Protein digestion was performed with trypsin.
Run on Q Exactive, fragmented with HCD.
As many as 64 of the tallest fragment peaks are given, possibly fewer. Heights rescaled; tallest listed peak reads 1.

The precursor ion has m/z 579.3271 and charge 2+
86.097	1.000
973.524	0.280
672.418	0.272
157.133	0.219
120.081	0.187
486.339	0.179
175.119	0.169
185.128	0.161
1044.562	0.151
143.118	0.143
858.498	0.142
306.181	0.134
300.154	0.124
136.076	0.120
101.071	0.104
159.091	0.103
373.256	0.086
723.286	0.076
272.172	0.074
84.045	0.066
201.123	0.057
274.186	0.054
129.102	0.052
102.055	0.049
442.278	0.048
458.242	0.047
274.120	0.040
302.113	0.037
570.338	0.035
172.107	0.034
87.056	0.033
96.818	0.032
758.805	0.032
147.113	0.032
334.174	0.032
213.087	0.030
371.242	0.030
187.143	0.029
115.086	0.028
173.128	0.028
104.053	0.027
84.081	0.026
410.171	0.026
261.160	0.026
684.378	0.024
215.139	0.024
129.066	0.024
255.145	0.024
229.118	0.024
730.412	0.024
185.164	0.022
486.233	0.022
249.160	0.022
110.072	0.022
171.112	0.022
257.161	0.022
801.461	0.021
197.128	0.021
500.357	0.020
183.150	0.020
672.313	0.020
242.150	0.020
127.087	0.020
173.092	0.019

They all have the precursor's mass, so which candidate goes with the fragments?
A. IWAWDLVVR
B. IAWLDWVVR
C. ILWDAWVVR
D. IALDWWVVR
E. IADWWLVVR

E = IADWWLVVR.

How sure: almost certain
Matched peaks: 175.12 -> y1 | 274.19 -> y2 | 373.26 -> y3 | 486.34 -> y4 | 672.42 -> y5 | 858.50 -> y6 | 973.52 -> y7 | 1044.56 -> y8 | 185.13 -> b2 | 300.15 -> b3 | 486.23 -> b4 | 672.31 -> b5 | 257.16 -> y2-NH3 | 157.13 -> a2 | 458.24 -> a4 | 274.12 -> DW-CO internal | 302.11 -> DW internal | 86.10 -> L/I immonium | 159.09 -> W immonium